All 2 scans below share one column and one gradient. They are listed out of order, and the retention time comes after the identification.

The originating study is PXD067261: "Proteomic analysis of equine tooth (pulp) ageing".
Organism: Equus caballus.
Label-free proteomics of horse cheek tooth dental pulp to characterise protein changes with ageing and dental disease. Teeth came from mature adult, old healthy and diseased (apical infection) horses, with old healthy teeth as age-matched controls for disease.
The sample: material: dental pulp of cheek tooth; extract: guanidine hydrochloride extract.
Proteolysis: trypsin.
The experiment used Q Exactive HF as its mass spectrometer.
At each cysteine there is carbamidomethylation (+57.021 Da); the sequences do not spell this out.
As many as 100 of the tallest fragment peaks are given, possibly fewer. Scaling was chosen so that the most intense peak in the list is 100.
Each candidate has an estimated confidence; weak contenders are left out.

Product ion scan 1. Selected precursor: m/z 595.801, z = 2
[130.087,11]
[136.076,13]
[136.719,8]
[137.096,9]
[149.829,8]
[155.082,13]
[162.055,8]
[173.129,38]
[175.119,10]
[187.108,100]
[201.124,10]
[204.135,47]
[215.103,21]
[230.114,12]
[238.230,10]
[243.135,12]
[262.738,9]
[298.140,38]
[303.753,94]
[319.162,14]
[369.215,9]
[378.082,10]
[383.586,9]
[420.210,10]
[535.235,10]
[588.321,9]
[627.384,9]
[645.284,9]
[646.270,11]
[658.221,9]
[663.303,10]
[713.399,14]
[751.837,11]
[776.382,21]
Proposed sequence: DVTVLQN[+0.9840]TDGK
P(correct): 0.98
Close rivals: none in contention
Peaks accounted for:
  130.087 y1-NH3
  173.129 VT-CO internal
  187.108 a2
  201.124 VT internal
  204.135 y2
  215.103 b2
  298.140 b3-H2O
  319.162 y3
  420.210 y4
  535.235 y5
  645.284 y6-H2O
  646.270 y6-NH3
  663.303 y6
  776.382 y7
RT: 36.9 min

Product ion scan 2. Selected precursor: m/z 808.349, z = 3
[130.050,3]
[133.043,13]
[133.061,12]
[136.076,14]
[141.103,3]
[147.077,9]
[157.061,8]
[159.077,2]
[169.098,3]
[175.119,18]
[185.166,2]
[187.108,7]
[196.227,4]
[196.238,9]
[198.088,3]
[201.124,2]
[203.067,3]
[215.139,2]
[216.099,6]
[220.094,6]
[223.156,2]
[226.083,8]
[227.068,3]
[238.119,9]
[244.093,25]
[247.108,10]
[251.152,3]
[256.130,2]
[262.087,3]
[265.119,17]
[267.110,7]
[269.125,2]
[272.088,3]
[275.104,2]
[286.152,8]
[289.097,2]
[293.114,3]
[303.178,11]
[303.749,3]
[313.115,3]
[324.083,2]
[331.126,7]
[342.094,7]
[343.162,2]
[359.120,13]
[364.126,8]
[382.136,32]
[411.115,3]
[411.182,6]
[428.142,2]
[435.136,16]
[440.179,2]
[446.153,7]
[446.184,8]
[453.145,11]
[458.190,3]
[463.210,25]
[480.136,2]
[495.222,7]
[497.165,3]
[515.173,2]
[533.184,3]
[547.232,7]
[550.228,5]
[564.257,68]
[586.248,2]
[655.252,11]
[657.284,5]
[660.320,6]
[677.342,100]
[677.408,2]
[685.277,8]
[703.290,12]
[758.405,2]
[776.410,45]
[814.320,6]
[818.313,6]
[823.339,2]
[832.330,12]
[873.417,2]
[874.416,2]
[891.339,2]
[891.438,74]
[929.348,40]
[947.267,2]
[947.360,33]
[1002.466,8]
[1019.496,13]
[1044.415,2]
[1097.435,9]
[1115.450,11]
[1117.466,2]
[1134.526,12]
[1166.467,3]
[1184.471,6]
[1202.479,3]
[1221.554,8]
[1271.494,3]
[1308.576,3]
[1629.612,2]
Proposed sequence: EYCIHEDPASSN[+0.9840]QDVLTCQR
P(correct): 0.98
Close rivals: none in contention
Peaks accounted for:
  133.043 imm. C(cam)
  136.076 imm. Y
  141.103 PA-CO internal
  159.077 AS internal
  169.098 PA internal
  175.119 y1
  203.067 SN[+0.9840] internal
  215.139 LT internal
  216.099 N[+0.9840]Q-CO internal
  223.156 IH-CO internal
  238.119 PAS-H2O internal
  244.093 N[+0.9840]Q internal
  251.152 IH internal
  256.130 PAS internal
  262.087 TC internal
  265.119 a2
  267.110 HE internal
  275.104 b2-H2O
  286.152 y2-NH3
  289.097 CQ internal
  293.114 b2
  303.178 y2
  313.115 SN[+0.9840]Q-H2O internal
  331.126 SN[+0.9840]Q internal
  343.162 QDV internal
  359.120 N[+0.9840]QD internal
  364.126 HED-H2O internal
  382.136 HED internal
  411.182 CIH internal
  435.136 b3-H2O
  446.153 SN[+0.9840]QD internal
  446.184 y3-NH3
  453.145 b3
  458.190 N[+0.9840]QDV internal
  463.210 y3
  495.222 IHED internal
  547.232 y4-NH3
  564.257 y4
  586.248 PASSN[+0.9840]Q internal
  660.320 y5-NH3
  677.342 y5
  685.277 b5-H2O
  703.290 b5
  758.405 y6-H2O
  776.410 y6
  814.320 b6-H2O
  832.330 b6
  874.416 y7-NH3
  891.438 y7
  929.348 b7-H2O
  947.360 b7
  1002.466 y8-NH3
  1019.496 y8
  1044.415 b8
  1097.435 b9-H2O
  1115.450 b9
  1134.526 y9
  1184.471 b10-H2O
  1202.479 b10
  1221.554 y10
  1271.494 b11-H2O
  1629.612 b14-H2O
RT: 42.7 min